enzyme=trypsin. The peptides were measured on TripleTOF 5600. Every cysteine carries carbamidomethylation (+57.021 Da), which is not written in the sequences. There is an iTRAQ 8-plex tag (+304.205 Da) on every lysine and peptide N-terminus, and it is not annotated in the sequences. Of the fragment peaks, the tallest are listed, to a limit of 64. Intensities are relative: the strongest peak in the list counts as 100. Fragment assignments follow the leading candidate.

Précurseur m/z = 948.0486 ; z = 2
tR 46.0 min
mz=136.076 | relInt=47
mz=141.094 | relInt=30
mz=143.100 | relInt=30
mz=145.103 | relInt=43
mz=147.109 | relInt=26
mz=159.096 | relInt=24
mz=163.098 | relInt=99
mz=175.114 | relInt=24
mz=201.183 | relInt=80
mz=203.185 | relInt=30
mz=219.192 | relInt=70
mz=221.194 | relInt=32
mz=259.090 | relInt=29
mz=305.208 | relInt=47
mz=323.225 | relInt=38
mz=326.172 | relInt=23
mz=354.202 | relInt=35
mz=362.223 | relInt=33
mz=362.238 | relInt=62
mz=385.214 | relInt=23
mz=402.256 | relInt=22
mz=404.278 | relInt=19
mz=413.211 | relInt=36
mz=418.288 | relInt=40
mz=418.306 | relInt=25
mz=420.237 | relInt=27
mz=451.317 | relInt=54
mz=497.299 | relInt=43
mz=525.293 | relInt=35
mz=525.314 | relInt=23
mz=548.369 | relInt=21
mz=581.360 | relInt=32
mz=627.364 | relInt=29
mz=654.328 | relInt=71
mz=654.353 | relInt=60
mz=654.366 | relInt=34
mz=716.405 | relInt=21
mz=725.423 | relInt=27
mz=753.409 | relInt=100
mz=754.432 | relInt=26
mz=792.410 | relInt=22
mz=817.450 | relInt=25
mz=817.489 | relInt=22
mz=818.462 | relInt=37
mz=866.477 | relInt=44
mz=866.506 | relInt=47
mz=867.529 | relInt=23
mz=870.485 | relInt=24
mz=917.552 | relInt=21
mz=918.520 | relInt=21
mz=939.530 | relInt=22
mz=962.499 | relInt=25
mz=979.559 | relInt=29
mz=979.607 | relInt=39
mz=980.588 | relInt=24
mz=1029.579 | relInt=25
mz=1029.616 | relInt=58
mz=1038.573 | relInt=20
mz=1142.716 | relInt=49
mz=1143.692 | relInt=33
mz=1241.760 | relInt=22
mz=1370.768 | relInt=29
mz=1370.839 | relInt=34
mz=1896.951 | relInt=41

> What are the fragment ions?
y8+ = 716.41, y9+ = 817.45, y11+ = 1029.62, y13+ = 1241.76, b1+ = 362.24, b2+ = 525.29, b3+ = 654.33, b4+ = 753.41, b5+ = 866.51, b6+ = 979.56, y4-NH3+ = 385.21, a2+ = 497.30, prec-NH3++ = 939.53, immonium Y = 136.08

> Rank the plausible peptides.
GYEVILVTSGAVGLGR (prob. 99%)

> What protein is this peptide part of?
Delta-1-pyrroline-5-carboxylate synthase (Ahy_B04g072623, A0A444ZNE3), residues 90 to 105 (shared; other genes: 3).

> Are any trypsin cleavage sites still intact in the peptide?
None.

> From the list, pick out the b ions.
b1, b2, b3, b4, b5 and b6.

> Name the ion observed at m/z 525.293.
Assignment for m/z 525.293: b2+, i.e. the first 2 residues (GY), charge 1+.